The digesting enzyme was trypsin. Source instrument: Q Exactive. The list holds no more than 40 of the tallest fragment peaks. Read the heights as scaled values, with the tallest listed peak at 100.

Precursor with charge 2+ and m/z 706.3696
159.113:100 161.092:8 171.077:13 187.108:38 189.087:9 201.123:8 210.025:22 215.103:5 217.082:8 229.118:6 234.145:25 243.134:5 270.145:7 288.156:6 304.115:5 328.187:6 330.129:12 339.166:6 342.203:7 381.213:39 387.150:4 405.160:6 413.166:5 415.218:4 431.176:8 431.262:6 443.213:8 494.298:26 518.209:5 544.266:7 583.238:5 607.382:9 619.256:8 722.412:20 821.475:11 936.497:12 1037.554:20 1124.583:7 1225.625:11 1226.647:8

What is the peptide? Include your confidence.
{"SVTSTDVDIIFSK": "secure, 99%"}

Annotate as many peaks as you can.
{"159.113": "a2", "161.092": "int(TS-CO)", "171.077": "int(TS-H2O)", "187.108": "b2", "189.087": "int(TS)", "201.123": "int(VT)", "215.103": "int(DV)", "217.082": "int(TD)", "229.118": "int(DI)", "234.145": "y2", "270.145": "b3-H2O", "288.156": "b3", "304.115": "int(STD)", "328.187": "int(VDI)", "330.129": "int(DVD)", "342.203": "int(DII)", "381.213": "y3", "405.160": "int(TSTD)", "431.176": "int(TDVD)", "443.213": "int(DVDI)", "494.298": "y4", "607.382": "y5", "722.412": "y6", "821.475": "y7", "936.497": "y8", "1037.554": "y9", "1124.583": "y10", "1225.625": "y11"}

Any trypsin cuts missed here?
Missed cleavages: none.

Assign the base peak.
The peak at m/z 159.113 comes from a2, that is, the first 2 residues (SV), charge 1+, minus CO.

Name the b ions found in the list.
b2 and b3.

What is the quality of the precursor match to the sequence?
The calculated value is m/z 706.3694, and the resulting error is +0.3 ppm.